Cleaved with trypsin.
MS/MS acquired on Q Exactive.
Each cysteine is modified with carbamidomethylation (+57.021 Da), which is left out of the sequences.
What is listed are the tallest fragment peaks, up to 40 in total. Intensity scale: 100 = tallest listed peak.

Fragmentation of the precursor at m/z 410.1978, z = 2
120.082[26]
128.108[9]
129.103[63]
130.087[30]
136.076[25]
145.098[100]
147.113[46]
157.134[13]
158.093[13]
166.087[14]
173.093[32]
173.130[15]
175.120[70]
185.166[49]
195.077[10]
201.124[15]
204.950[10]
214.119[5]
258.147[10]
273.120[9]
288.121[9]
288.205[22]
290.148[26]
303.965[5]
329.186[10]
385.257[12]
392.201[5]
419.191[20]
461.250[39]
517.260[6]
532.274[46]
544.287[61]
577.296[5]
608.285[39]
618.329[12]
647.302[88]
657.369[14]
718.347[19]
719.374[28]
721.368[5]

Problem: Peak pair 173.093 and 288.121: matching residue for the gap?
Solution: Gap of 115.028 observed, consistent with residue mass 115.027 for aspartate (D).

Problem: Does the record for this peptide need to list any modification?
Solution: Modifications to report: none.

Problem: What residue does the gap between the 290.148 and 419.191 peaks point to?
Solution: Taking the difference yields 129.043, in agreement with glutamate (E), residue mass 129.043.

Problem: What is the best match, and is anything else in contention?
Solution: TADIEDR, probability 0.99

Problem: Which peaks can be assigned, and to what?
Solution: 145.098 (a2); 647.302 (y5); 175.120 (y1); 532.274 (y4); 173.093 (b2); 290.148 (y2); 419.191 (y3); 718.347 (y6); 158.093 (y1-NH3); 273.120 (y2-NH3); 288.121 (b3)

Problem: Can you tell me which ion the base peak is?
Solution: m/z 145.098 = a2; the first 2 residues (TA), charge 1+, minus CO.

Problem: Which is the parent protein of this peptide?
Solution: Dimethylallyl, adenosine tRNA methylthiotransferase (At1g62780, Q8VY70), residues 137 to 143; number of other genes with the same peptide: 2.

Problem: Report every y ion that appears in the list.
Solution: y1, y2, y3, y4, y5 and y6.

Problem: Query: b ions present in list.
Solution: b2 and b3.